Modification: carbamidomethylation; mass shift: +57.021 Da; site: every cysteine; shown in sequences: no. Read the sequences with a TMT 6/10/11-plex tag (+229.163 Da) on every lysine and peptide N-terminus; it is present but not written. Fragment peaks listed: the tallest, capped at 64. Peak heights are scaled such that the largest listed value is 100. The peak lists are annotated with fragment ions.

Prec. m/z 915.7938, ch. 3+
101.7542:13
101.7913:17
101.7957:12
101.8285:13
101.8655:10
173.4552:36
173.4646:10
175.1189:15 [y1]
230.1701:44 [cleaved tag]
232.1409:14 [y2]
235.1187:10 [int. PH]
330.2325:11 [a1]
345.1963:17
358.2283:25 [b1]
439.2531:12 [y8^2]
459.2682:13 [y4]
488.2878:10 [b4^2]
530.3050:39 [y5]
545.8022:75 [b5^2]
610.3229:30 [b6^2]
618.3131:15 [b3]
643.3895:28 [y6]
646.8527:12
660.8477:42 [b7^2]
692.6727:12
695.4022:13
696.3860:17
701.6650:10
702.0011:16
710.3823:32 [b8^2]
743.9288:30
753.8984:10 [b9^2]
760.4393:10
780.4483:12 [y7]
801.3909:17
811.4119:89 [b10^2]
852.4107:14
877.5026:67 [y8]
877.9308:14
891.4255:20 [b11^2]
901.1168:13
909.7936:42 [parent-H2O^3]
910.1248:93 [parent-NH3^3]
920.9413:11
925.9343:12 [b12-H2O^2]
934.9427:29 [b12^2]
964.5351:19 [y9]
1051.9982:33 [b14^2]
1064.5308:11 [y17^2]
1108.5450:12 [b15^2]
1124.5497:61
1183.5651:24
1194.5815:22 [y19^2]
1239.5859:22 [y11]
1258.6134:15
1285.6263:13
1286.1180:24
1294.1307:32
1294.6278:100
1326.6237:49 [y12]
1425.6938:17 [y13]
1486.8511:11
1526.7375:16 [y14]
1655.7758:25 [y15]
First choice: QMEKDETVSDCSPHIANIGR [99%]
Elemental formula: C108[13C]8H191N31[15N]2O39S2
Theoretical neutral mass: 2744.3627 Da
Mass error: -1.2 ppm
Intensity explained: 63%
Bonds covered: 17 of 19
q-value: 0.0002
From protein: F-actin-capping protein subunit beta (CAPZB, P47756)
Protein positions: 196-215
Observed mass: 2744.360 Da
Order not fixed by the main ion series: M2-E3, N17-I18

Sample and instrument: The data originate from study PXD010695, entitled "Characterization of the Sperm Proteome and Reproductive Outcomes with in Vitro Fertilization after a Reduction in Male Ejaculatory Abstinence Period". Sampled organism(s): Homo sapiens. The sample: material: sperm from semen; clinical group: normal. The digestion used trypsin. Note that the data were acquired on Orbitrap Fusion with HCD fragmentation.